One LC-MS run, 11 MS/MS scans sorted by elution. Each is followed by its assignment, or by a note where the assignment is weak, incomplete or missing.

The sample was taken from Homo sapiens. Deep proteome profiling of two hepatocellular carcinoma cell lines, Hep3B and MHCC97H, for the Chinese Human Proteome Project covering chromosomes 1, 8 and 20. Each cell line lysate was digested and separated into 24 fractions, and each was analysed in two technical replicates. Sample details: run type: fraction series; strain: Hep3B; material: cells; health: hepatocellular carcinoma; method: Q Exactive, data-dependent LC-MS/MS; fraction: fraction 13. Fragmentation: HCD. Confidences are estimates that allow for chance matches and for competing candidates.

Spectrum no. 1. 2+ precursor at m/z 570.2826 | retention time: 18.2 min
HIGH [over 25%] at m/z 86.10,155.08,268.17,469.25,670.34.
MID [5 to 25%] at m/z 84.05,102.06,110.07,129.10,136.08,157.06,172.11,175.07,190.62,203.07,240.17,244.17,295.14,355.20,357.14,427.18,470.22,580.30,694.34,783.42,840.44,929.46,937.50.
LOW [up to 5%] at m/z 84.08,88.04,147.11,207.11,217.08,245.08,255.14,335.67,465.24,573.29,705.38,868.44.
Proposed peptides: {"SDPGLPAEEPK": "very high, 99%"}
Precursor mass error: +0.0 ppm | Bond coverage: 7 of 10 | Order not fixed by the main ion series: S1-D2, A7-E9
Fragment ions:
- 147.11: y1
- 244.17: y2
- 573.29: y5
- 670.34: y6
- 335.67: y6(2+)
- 783.42: y7
- 840.44: y8
- 937.50: y9
- 469.25: y9(2+)
- 203.07: b2
- 357.14: b4
- 129.10: y1-H2O
- 355.20: y3-H2O
- 175.07: a2
- 155.08: internal-PG
- 268.17: internal-PGL
- 427.18: internal-PAEE
- 84.05: immonium E-H2O
- 84.08: immonium K-NH3
- 86.10: immonium L/I
- 88.04: immonium D
- 102.06: immonium E

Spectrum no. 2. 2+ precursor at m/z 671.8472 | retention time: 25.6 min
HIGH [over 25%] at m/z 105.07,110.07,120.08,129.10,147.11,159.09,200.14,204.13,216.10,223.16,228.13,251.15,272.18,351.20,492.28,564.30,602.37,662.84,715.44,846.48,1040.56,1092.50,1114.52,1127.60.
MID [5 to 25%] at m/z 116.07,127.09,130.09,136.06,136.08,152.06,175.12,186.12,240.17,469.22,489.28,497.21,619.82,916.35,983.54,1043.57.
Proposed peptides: {"SQSGHMLLNLSR": "very high, 99%"}
Precursor mass error: -1.8 ppm | Bond coverage: 8 of 11 | Order not fixed by the main ion series: S1-Q2, N9-S11
Fragment ions:
- 175.12: y1
- 489.28: y4
- 602.37: y5
- 715.44: y6
- 846.48: y7
- 983.54: y8
- 492.28: y8(2+)
- 1040.56: y9
- 1127.60: y10
- 564.30: y10(2+)
- 216.10: b2
- 497.21: b5
- 619.82: y11-NH3(2+)
- 469.22: a5
- 662.84: precursor-H2O(2+)
- 200.14: internal-LN-CO
- 228.13: internal-LN
- 110.07: immonium H

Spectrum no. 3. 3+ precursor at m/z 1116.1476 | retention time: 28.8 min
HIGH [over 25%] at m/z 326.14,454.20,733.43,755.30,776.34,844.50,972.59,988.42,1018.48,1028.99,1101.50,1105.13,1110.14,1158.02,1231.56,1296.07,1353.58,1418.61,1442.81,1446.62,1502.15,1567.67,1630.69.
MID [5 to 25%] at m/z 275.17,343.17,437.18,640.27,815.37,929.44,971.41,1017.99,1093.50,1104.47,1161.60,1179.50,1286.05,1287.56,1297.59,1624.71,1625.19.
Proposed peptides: {"PNNQGEDEFEEAEQVREENLPDENEEQK with an M+1 precursor": "high, 90%"}
Bond coverage: 15 of 27 | Order not fixed by the main ion series: G5-E6, A12-V15, R16-N19, P21-D22, E23-E26, Q27-K28
Fragment ions:
- 275.17: y2
- 776.34: y6
- 988.42: y8
- 1101.50: y9
- 815.37: y13(2+)
- 1028.99: y17(2+)
- 1093.50: y18(2+)
- 1158.02: y19(2+)
- 1231.56: y20(2+)
- 1296.07: y21(2+)
- 1353.58: y22(2+)
- 1446.62: y24(2+)
- 1567.67: y26(2+)
- 1624.71: y27(2+)
- 326.14: b3
- 454.20: b4
- 640.27: b6
- 755.30: b7
- 1179.50: b20(2+)
- 971.41: y8-NH3
- 1287.56: y21-NH3(2+)
- 1502.15: y25-NH3(2+)
- 437.18: b4-NH3
- 1110.14: precursor-NH3(3+)

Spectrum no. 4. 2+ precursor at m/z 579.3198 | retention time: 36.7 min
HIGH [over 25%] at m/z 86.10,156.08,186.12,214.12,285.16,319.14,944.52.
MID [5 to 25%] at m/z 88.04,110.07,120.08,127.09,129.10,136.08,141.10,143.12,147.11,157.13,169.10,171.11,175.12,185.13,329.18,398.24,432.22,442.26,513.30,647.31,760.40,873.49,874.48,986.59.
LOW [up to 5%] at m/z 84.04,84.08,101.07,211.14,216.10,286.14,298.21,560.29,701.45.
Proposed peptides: {"NVALLSQLYH": "very high, 99%"}
Precursor mass error: +0.9 ppm | Bond coverage: 8 of 9 | Order not fixed by the main ion series: N1-V2
Fragment ions:
- 156.08: y1
- 319.14: y2
- 432.22: y3
- 560.29: y4
- 647.31: y5
- 760.40: y6
- 873.49: y7
- 944.52: y8
- 214.12: b2
- 285.16: b3
- 398.24: b4
- 513.30: y9-H2O(2+)
- 186.12: a2
- 143.12: internal-VA-CO
- 157.13: internal-AL-CO
- 171.11: internal-VA
- 185.13: internal-AL
- 216.10: internal-SQ
- 298.21: internal-ALL
- 329.18: internal-LSQ
- 442.26: internal-LLSQ
- 84.04: immonium Q-NH3
- 86.10: immonium L/I
- 101.07: immonium Q
- 110.07: immonium H
- 136.08: immonium Y

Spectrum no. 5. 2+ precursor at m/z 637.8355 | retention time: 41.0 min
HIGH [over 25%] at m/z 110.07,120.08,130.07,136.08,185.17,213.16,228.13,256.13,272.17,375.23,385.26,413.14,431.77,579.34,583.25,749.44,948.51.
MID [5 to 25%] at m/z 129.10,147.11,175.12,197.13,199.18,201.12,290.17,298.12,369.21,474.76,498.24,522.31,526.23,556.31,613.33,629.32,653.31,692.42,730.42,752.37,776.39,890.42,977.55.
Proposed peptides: {"[-17.0265]-QWDLGLGHLPR": "very high, 99%"}
Precursor mass error: -0.2 ppm | Bond coverage: 9 of 10 | Order not fixed by the main ion series: Q1-W2
Fragment ions:
- 175.12: y1
- 272.17: y2
- 385.26: y3
- 522.31: y4
- 579.34: y5
- 290.17: y5(2+)
- 692.42: y6
- 749.44: y7
- 375.23: y7(2+)
- 431.77: y8(2+)
- 977.55: y9
- 298.12: b2
- 413.14: b3
- 526.23: b4
- 583.25: b5
- 890.42: b8
- 498.24: a4
- 629.32: precursor-NH3(2+)
- 228.13: internal-GLG
- 110.07: immonium H

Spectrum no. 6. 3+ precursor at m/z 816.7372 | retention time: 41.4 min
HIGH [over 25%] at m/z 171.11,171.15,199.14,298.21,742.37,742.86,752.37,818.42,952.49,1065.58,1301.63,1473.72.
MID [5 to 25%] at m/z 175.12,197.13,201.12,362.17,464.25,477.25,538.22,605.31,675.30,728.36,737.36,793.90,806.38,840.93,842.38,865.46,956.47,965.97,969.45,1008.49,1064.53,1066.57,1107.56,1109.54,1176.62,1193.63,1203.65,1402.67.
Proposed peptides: {"AVTGYTDPYTGQQISLFQAMQK with an M+1 precursor": "high, 90%"}
Bond coverage: 8 of 21 | Order not fixed by the main ion series: A1-V2, T3-Q12, A19-K22
Fragment ions:
- 477.25: y4
- 605.31: y5
- 752.37: y6
- 865.46: y7
- 952.49: y8
- 1065.58: y9
- 1193.63: y10
- 171.11: b2
- 1176.62: y10-NH3
- 362.17: internal-PYT

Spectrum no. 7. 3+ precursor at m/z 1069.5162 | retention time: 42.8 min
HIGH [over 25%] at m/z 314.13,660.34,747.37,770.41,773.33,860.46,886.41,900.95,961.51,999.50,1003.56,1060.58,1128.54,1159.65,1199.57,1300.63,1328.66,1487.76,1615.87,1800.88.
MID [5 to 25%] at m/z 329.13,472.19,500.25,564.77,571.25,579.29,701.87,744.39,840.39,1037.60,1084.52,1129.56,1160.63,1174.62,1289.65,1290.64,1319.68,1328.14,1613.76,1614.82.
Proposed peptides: {"[+42.0106]-MGMEAVM[+15.9949]ALLEATPDTPAC[+57.0215]VVTLSGNQSVR": "low, 60%", "[+42.0106]-MGM[+15.9949]EAVMALLEATPDTPAC[+57.0215]VVTLSGNQSVR": "very low, 25%"}
The peaks do not settle the modification site.
Fragment ions (first sequence):
- 660.34: y6
- 747.37: y7
- 860.46: y8
- 961.51: y9
- 1060.58: y10
- 1159.65: y11
- 1319.68: y12
- 1487.76: y14
- 744.39: y14(2+)
- 1800.88: y17
- 900.95: y17(2+)
- 314.13: internal-TPD
- 329.13: internal-PAC[+57.0215]

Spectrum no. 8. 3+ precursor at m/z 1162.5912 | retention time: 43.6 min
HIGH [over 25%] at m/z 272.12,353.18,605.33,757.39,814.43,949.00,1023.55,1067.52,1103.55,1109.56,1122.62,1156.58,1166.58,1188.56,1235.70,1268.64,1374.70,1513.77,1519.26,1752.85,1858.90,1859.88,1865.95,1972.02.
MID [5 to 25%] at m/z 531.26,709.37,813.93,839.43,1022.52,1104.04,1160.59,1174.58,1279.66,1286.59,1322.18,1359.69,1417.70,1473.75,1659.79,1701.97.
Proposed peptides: {"VPDRLEELAVIC[+57.0215]ANYDIPHIVNNAYGVQSSK with an M+1 precursor": "moderate, 70%", "VPDRLEELAVIC[+57.0215]AN[+0.9840]YDIPHIVNNAYGVQSSK": "very low, 20%"}
Deamidation and a 13C precursor both add about 1 Da.
Fragment ions (first sequence):
- 605.33: y6
- 1067.52: y10
- 1166.58: y11
- 1279.66: y12
- 1513.77: y14
- 757.39: y14(2+)
- 813.93: y15(2+)
- 839.43: b7
- 1023.55: b9
- 1122.62: b10
- 1235.70: b11
- 1858.90: b16
- 1103.55: b19(2+)
- 1156.58: precursor-NH3(3+)
- 814.43: y15(2+)+i

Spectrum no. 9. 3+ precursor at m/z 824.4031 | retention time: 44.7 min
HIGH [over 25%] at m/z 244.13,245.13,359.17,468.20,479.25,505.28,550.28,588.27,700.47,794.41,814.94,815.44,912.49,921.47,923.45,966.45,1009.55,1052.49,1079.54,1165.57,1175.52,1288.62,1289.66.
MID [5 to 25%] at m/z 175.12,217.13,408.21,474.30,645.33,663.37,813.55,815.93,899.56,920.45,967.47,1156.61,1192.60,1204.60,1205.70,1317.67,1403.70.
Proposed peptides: {"C[+57.0215]PARPPPSGSQGLLEEMLAASSSK with an M+1 precursor": "low, 45%", "C[+57.0215]PARPPPSGSQ[+0.9840]GLLEEMLAASSSK": "low, 45%"}
Deamidation and a 13C precursor both add about 1 Da.
Fragment ions (first sequence):
- 408.21: y4
- 479.25: y5
- 550.28: y6
- 663.37: y7
- 794.41: y8
- 923.45: y9
- 1052.49: y10
- 1165.57: y11
- 920.45: b9
- 1317.67: y13-H2O
- 468.20: b4-NH3
- 1175.52: b12-NH3
- 588.27: b12-NH3(2+)
- 1288.62: b13-NH3

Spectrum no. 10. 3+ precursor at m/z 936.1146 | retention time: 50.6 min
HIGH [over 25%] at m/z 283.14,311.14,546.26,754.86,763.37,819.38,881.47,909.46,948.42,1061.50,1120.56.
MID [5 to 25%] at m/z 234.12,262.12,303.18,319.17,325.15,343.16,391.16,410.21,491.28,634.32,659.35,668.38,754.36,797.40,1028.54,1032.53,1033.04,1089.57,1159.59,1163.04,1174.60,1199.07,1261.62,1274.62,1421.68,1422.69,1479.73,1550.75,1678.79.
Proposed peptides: {"YFVAFDGDLVQEFDMTSATHVLGSR with an M+1 precursor": "high, 90%"}
Bond coverage: 9 of 24 | Order not fixed by the main ion series: Y1-F2, F5-V10, Q11-E12, T16-L22, G23-R25
Fragment ions:
- 319.17: y3
- 1028.54: y10
- 1159.59: y11
- 1274.62: y12
- 1421.68: y13
- 1678.79: y15
- 1163.04: y21(2+)
- 311.14: b2
- 410.21: b3
- 283.14: a2
- 391.16: internal-AFDG
- 1422.69: y13+i

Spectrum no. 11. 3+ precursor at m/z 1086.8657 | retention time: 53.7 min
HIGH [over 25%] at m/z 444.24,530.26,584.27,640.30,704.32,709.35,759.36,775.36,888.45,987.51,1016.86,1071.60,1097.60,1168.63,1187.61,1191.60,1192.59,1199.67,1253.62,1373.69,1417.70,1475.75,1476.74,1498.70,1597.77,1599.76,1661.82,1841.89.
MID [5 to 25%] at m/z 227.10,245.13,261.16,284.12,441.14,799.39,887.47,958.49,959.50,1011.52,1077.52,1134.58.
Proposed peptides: {"TTQLIEMLHADMNVPFPEGFVIANDVDNK": "high, 90%"}
Precursor mass error: +0.5 ppm | Bond coverage: 12 of 28 | Order not fixed by the main ion series: T1-L4, I5-D11, M12-N13, P15-F16, P17-E18, N24-D27, N28-K29
Fragment ions:
- 261.16: y2
- 704.32: y6
- 775.36: y7
- 888.45: y8
- 987.51: y9
- 1134.58: y10
- 1191.60: y11
- 1417.70: y13
- 709.35: y13(2+)
- 1661.82: y15
- 444.24: b4
- 1253.62: b11
- 1498.70: b13
- 1597.77: b14
- 799.39: b14(2+)
- 1841.89: b16
- 227.10: internal-PE
- 245.13: internal-PF
- 284.12: internal-PEG
- 530.26: internal-PEGFV